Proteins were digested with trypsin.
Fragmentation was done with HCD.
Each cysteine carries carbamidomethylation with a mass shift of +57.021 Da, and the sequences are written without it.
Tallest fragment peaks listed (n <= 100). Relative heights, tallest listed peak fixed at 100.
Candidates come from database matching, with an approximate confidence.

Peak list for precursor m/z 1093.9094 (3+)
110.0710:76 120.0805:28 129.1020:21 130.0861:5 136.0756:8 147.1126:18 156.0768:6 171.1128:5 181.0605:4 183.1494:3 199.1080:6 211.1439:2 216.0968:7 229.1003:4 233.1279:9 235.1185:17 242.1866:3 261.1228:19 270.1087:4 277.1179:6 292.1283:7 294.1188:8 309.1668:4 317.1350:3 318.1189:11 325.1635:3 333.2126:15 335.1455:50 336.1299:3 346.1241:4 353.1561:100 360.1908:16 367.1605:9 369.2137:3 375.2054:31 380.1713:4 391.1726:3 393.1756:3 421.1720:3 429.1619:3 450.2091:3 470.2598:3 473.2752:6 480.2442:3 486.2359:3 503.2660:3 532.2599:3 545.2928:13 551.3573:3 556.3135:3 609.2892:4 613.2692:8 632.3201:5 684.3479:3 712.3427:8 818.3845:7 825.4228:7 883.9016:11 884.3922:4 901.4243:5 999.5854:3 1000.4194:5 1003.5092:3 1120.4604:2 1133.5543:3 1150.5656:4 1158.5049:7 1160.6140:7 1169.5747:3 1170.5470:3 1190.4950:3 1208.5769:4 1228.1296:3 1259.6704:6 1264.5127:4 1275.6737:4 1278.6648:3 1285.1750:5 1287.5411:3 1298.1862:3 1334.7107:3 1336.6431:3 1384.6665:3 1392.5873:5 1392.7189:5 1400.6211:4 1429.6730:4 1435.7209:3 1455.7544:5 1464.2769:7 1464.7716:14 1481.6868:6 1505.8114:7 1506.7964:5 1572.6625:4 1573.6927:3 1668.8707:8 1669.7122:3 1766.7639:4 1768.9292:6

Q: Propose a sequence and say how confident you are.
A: SQHPYVLTEDTLKVYLNKFRQSSPDSVK
P(correct): 99%

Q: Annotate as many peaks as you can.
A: 147.1126 -> y(1) +K; 333.2126 -> y(3) +SV; 545.2928 -> y(5) +PD; 632.3201 -> y(6) +S; 1003.5092 -> y(9) +RQS; 1150.5656 -> y(10) +F; 1278.6648 -> y(11) +K; 1392.7189 -> y(12) +N; 1505.8114 -> y(13) +L; 1668.8707 -> y(14) +Y; 1228.1296 -> y(21)(2+); 1464.2769 -> y(25)(2+); 216.0968 -> b(2) +SQ; 353.1561 -> b(3) +H; 450.2091 -> b(4) +P; 613.2692 -> b(5) +Y; 712.3427 -> b(6) +V; 825.4228 -> b(7) +L; 1170.5470 -> b(10) +TED; 1384.6665 -> b(12) +TL; 129.1020 -> y(1)-18; 130.0861 -> y(1)-17; 1133.5543 -> y(10)-17; 1275.6737 -> y(22)-18(2+); 1455.7544 -> y(25)-17(2+); 335.1455 -> b(3)-18; 336.1299 -> b(3)-17; 325.1635 -> a(3); 684.3479 -> a(6); 233.1279 -> int(PY-28); 235.1185 -> int(HP); 242.1866 -> int(LK); 261.1228 -> int(PY); 346.1241 -> int(TED); 360.1908 -> int(PYV); 473.2752 -> int(PYVL); 110.0710 -> imm. H; 120.0805 -> imm. F; 136.0756 -> imm. Y; 1464.7716 -> y(25)(2+) M+1

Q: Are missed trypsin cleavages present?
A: Uncut after K13, K18 and R20; total 3.